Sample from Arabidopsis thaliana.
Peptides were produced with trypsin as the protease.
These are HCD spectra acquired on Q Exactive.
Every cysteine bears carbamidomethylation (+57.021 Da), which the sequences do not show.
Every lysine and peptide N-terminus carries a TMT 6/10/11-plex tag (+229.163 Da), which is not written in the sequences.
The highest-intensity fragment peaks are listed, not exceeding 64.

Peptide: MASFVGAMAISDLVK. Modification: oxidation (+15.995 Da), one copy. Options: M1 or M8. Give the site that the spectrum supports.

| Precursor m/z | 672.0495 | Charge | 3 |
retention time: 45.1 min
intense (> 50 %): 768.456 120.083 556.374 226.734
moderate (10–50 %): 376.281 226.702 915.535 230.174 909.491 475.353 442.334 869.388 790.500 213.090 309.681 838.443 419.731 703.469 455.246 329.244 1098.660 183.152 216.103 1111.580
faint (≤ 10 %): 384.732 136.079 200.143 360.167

When tested against b6 at 838.443 and b7 at 909.491, the placement at M1 holds and the placement at M8 does not. Site = M1; peptide = M(ox)ASFVGAMAISDLVK.

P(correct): 99%
Fragment annotation:
120.083: imm(F)
230.174: intact tag
376.281: y1
475.353: y2
703.469: y4
790.500: y5
838.443: b6
909.491: b7
1111.580: b9